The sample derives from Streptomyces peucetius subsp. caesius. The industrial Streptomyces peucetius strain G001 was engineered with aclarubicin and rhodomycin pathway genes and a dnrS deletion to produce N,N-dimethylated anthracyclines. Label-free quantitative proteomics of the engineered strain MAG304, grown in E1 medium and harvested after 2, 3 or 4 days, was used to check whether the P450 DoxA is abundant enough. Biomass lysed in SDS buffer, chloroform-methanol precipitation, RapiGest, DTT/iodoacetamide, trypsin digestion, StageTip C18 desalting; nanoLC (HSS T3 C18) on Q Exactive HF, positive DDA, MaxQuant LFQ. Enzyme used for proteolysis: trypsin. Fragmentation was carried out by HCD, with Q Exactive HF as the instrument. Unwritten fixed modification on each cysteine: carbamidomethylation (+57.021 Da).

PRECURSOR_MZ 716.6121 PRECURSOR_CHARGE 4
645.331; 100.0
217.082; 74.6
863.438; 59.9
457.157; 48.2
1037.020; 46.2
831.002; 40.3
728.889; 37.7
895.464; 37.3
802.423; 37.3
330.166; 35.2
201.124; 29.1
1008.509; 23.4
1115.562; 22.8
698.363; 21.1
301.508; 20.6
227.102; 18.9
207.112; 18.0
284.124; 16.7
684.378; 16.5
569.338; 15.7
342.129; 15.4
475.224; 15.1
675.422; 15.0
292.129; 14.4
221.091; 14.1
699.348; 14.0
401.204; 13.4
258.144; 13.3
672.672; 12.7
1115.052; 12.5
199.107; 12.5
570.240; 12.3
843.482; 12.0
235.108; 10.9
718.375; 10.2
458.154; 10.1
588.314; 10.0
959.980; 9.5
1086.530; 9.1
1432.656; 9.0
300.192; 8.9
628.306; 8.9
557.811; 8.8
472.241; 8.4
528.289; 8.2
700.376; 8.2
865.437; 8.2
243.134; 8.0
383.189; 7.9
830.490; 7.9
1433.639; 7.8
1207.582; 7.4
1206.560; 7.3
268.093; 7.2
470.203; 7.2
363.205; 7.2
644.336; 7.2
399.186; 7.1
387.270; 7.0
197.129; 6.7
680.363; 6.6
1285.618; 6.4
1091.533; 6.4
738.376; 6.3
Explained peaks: 217.082 b2; 284.124 int(GPE); 292.129 int(AYG); 330.166 b3; 383.189 b4-H2O; 387.270 y3; 401.204 b4; 470.203 int(GPEW); 472.241 b5; 557.811 y9++; 672.672 y17+++; 700.376 y12++; 728.889 y13++; 802.423 y14++; 843.482 y7; 895.464 y15++; 959.980 y16++; 1008.509 y17++; 1037.020 y18++
Top hit: SELAAYGVGPEWFGLGDRDFATHIVR - 99%
Modified residues: none
Molecular formula: C131H191N35O38
Mass error: +3.6 ppm
Explained intensity: 36%
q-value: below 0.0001
Residues whose order the peaks leave open: S1-E2, Y6-V8, L15-D17, R18-D19, F20-H23, I24-R26
Probable co-eluting peptide: SLVDTSLPEDDLFAGIRDNA (3+), giving 201.124 b2; 300.192 b3; 475.224 y4; 588.314 y5; 645.331 y6; 863.438 y8; 1285.618 b12